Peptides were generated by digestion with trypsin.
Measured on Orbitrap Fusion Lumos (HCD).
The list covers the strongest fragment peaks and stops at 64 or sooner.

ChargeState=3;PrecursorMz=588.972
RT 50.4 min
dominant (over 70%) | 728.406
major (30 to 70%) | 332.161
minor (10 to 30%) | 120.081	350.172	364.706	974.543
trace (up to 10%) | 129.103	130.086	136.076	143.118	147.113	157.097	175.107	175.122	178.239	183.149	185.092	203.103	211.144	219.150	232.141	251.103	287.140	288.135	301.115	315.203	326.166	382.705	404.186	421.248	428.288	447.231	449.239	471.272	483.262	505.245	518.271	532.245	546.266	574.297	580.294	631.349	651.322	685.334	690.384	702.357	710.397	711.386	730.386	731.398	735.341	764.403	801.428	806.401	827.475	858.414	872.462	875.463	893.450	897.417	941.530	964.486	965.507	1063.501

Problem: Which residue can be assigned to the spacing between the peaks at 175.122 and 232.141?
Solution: It works out to 57.019, which fits glycine (G) (residue mass 57.021).

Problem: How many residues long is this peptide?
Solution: 18 residues in total.

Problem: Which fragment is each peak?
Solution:
mz,ion
175.122,y1 +R
232.141,y2 +G
404.186,y4 +GN(+0.98)
574.297,y6 +GI
702.357,y7 +Q
801.428,y8 +V
872.462,y9 +A
580.294,b6
651.322,b7 +A
326.166,b7^2+
764.403,b8 +I
382.705,b8^2+
893.450,b9 +E
447.231,b9^2+
964.486,b10 +A
685.334,y7-NH3

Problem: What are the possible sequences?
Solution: HVTGNAAIEAVQGIGN(+0.98)GR, 95%

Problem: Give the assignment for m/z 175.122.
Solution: Peak at m/z 175.122, assigned y1: the last residue (R), charge 1+.